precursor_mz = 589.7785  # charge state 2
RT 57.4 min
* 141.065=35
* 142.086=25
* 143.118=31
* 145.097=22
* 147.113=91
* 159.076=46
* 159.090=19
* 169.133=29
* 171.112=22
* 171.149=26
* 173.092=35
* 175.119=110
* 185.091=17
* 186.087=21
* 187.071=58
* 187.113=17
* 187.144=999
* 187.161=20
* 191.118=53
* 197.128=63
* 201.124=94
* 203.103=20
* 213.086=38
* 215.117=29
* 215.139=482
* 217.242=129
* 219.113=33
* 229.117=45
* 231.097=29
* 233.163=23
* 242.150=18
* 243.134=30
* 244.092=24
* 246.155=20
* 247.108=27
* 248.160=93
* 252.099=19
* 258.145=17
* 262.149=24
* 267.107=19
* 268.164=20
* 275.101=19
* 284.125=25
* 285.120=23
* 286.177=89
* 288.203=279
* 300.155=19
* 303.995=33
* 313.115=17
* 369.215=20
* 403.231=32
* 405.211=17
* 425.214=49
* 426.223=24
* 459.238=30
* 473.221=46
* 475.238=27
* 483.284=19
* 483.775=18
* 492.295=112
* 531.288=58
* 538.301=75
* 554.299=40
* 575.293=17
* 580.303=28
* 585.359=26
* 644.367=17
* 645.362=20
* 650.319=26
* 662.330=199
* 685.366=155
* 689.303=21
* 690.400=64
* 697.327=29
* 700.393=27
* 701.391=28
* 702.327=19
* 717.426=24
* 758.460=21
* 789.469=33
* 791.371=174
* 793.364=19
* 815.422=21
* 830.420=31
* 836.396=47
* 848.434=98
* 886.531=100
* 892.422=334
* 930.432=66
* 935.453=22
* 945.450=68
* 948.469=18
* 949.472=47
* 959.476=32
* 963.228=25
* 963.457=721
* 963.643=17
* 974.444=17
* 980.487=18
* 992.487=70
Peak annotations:
* 685.366 = y5
* 175.119 = y1
* 848.434 = y6
* 538.301 = y4
* 992.487 = y8
* 187.071 = b2
* 425.214 = y3
* 159.076 = a2
* 830.420 = y6-18
* 262.149 = y2
* 244.092 = b3
* 935.453 = y7
* 313.115 = b4-18
Proposed sequence: ADGSYFLYSR
P(correct): 0.90
Not ruled out: nothing close
Mods: none | Chemical formula: C54H75N13O17 | Precursor error: +1.7 ppm | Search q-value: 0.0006 | Termini: one end was not made by the enzyme

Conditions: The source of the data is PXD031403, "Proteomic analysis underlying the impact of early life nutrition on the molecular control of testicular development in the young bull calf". Species of origin: Bos taurus. enzyme=trypsin. The instrument was Q Exactive, and the fragmentation method was HCD.